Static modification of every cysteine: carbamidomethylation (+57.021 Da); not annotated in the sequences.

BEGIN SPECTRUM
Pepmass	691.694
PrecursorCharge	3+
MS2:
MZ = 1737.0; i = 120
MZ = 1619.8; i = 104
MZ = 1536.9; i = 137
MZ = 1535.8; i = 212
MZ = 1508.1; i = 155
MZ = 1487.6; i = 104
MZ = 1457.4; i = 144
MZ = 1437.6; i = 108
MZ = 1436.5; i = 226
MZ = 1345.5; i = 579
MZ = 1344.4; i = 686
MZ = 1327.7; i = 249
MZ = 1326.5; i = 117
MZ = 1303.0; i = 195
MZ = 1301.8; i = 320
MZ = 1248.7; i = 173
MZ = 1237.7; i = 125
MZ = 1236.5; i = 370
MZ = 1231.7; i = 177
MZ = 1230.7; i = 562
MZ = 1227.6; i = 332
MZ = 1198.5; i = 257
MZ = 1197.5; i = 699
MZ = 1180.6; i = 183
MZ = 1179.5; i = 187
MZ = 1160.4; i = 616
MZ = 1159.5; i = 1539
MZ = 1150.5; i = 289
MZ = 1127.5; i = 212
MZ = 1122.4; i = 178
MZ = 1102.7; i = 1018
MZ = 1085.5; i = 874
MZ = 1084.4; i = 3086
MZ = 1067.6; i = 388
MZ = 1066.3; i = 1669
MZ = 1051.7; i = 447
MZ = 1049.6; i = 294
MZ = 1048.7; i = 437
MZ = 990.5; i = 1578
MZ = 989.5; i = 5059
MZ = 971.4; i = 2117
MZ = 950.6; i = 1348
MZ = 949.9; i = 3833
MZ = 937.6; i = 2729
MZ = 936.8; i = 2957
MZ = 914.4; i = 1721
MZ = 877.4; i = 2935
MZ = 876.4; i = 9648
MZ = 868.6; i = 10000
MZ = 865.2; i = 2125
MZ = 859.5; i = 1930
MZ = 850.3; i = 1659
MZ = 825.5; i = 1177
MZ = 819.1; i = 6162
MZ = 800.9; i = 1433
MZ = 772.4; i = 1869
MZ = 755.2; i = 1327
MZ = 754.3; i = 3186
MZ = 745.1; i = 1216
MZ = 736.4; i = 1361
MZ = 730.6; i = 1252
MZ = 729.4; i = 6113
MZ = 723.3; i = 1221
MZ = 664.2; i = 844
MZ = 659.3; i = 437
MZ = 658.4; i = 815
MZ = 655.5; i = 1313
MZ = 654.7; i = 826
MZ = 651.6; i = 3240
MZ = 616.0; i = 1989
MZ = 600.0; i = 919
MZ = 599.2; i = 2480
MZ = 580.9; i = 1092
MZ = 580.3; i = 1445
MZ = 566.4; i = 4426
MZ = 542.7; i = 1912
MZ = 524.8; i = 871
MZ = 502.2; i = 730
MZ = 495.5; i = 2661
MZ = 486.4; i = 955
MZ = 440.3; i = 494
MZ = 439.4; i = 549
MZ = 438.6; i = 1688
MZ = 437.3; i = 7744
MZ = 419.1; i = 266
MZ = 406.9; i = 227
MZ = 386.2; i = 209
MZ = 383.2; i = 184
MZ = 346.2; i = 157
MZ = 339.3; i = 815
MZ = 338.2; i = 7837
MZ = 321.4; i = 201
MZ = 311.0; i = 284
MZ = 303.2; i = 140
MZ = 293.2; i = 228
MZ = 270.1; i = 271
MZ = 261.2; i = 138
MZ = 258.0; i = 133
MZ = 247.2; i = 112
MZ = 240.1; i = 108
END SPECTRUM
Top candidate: VTSLNASVAAGLLM(ox)YEVYR
ID confidence: near certain
Mods: oxidation on M14
Elemental formula: C92H149N23O29S
Monoisotopic mass: 2072.0612 Da
Bonds covered: 12 of 18
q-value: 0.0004
Organism: Bacillus subtilis
Measured neutral mass: 2072.060 Da
Stretches of unproven order: V1-T2, S3-V8
Annotated peaks:
338.2 y2
437.3 y3
566.4 y4
729.4 y5
876.4 y6
989.5 y7
495.5 y7²⁺
1102.7 y8
1159.5 y9
580.3 y9²⁺
1230.7 y10
616.0 y10²⁺
1301.8 y11
651.6 y11²⁺
936.8 y17²⁺
772.4 b8
914.4 b10
486.4 b11²⁺
1084.4 b12
542.7 b12²⁺
1197.5 b13
599.2 b13²⁺
754.3 b15²⁺
819.1 b16²⁺
868.6 b17²⁺
949.9 b18²⁺
419.1 y3-H2O
270.1 b3-H2O
655.5 b7-H2O
825.5 b9-H2O
1327.7 b14-NH3
859.5 b17-H2O²⁺ or y6-NH3
971.4 b11 or y7-H2O
730.6 y5 13C
877.4 y6 13C
990.5 y7 13C
1085.5 b12 13C
1160.4 y9 13C
1198.5 b13 13C
1231.7 y10 13C
1303.0 y11 13C

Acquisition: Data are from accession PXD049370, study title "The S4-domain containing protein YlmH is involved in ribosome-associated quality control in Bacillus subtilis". Species sampled: Bacillus subtilis subsp. subtilis str. 168. Experimental condition: strain: 168; material: cells; medium: LB; extract: anti-FLAG affinity pull-down, in-gel tryptic digest. Proteins were cut into peptides with trypsin. Data acquired on Q Exactive Plus. The fragment scans are low resolution (about ±0.5 m/z).